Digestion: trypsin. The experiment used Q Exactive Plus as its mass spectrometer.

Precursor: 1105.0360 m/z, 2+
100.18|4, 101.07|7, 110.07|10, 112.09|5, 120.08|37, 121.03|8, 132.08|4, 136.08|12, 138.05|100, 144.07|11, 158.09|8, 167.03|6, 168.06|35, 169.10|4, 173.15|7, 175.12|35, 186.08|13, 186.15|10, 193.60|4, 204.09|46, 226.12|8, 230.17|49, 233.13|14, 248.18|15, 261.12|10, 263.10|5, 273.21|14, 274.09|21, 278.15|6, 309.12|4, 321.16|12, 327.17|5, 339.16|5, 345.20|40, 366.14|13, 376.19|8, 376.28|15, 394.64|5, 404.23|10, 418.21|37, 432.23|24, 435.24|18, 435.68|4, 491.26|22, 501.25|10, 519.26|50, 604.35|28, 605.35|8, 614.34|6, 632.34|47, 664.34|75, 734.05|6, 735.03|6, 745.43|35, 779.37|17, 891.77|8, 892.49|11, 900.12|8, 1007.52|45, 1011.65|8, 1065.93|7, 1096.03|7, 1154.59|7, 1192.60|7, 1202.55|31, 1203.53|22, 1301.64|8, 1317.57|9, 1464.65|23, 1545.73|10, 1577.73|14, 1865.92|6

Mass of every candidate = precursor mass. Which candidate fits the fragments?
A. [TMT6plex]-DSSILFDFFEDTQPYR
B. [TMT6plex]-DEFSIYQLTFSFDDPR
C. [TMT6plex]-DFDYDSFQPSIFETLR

The answer is A, [TMT6plex]-DSSILFDFFEDTQPYR.

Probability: 0.99
What each peak is:
* 175.12 = y1
* 435.24 = y3
* 664.34 = y5
* 779.37 = y6
* 1202.55 = y9
* 1317.57 = y10
* 1464.65 = y11
* 1577.73 = y12
* 345.20 = b1
* 432.23 = b2
* 519.26 = b3
* 632.34 = b4
* 745.43 = b5
* 892.49 = b6
* 1007.52 = b7
* 1154.59 = b8
* 1301.64 = b9
* 1545.73 = b11
* 158.09 = y1-NH3
* 321.16 = y2-NH3
* 418.21 = y3-NH3
* 501.25 = b3-H2O
* 614.34 = b4-H2O
* 404.23 = a2
* 491.26 = a3
* 604.35 = a4
* 1096.03 = p-H2O(2+)
* 226.12 = int. QP
* 233.13 = int. PY-CO
* 261.12 = int. PY
* 263.10 = int. FD
* 327.17 = int. TQP
* 376.19 = int. LFD
* 101.07 = imm. Q
* 112.09 = imm. R-NH3
* 120.08 = imm. F
* 136.08 = imm. Y
* 230.17 = intact tag